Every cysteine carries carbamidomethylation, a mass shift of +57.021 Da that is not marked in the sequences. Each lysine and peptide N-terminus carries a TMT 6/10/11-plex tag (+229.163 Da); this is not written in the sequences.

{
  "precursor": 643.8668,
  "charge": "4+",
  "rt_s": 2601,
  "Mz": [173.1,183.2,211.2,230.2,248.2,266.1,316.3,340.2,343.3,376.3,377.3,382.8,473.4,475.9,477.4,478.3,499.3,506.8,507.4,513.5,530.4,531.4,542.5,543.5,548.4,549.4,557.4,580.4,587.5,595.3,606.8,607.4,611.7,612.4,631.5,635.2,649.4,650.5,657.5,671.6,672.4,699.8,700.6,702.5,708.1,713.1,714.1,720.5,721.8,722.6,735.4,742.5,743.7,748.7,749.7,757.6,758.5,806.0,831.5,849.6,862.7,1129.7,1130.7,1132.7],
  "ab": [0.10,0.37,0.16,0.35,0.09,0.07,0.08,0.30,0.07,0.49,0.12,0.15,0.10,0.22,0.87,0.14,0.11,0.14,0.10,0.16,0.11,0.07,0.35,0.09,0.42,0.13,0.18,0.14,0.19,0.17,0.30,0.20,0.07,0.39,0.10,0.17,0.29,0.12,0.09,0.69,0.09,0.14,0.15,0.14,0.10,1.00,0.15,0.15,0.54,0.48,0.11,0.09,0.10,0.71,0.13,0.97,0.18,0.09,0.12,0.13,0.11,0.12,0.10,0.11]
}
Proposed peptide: KPAEQAEETAPIEATATK
P(correct): 0.99
Monoisotopic mass: 2571.4364 Da; Mass error: +0.6 ppm; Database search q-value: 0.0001; Protein match: Mitochondrial intermembrane space import and assembly protein 40 (CHCHD4, Q8N4Q1); Position in protein: 119-136; Species: Homo sapiens; Residues whose order the peaks leave open: P2-Q5
What each peak is: {"376.3": "y1", "377.3": "y1 iso1", "477.4": "y2", "478.3": "y2 iso1", "506.8": "b5 2+", "530.4": "y3-H2O or y8 2+", "542.5": "b6 2+", "548.4": "y3", "549.4": "y3 iso1", "587.5": "b1", "631.5": "y4-H2O", "649.4": "y4", "650.5": "y4 iso1", "671.6": "b8 2+", "702.5": "y5-H2O", "713.1": "b9-H2O 2+", "720.5": "y5", "721.8": "b9 2+", "748.7": "b10-H2O 2+", "757.6": "b10 2+", "806.0": "b11 2+", "831.5": "y6-H2O", "849.6": "y6", "862.7": "b12 2+"}

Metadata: This sample is of Homo sapiens origin. Proteins were cut into peptides with trypsin. Spectra were recorded on Orbitrap Fusion using HCD fragmentation. Expect fragment mass errors of up to 0.5 m/z.